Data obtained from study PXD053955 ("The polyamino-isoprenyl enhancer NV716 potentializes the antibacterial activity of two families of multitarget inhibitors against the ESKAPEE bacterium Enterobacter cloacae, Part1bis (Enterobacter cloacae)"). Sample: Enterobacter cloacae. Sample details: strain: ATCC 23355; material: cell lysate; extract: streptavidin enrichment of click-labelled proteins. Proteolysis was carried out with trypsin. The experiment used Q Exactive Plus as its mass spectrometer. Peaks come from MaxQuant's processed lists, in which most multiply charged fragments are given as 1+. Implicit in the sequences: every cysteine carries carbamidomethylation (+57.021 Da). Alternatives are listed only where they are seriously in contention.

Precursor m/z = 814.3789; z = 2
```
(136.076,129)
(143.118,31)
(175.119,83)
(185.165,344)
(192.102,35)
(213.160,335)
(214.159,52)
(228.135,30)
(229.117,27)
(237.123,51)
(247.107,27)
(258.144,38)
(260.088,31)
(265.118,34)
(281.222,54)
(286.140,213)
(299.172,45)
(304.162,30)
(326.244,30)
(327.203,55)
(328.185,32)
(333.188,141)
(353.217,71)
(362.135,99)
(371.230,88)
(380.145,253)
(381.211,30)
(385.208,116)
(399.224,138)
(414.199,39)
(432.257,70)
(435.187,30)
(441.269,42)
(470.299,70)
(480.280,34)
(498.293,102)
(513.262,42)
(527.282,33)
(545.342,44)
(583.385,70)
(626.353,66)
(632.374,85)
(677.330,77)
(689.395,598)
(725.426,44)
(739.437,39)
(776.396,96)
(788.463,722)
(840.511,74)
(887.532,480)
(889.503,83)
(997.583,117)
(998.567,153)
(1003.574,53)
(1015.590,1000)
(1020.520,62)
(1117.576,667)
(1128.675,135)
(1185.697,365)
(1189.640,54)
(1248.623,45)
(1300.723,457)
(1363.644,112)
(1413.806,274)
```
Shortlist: {"YTDMPMLVMLEER": "99%"}
Elemental formula: C70H114N16O22S3
Calculated mass: 1626.7456 Da
Mass error: -1.4 ppm
Cleavages seen: 8 of 12
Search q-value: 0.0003
Peaks accounted for:
ion	m/z
y1 +R	175.119
y2 +E	304.162
y5 +MLE	677.330
y6 +V	776.396
y8 +ML	1020.520
y9 +P	1117.576
y10 +M	1248.623
y11 +D	1363.644
b2 +YT	265.118
b3 +D	380.145
b2-H2O	247.107
b3-H2O	362.135
a2	237.123
immonium Y	136.076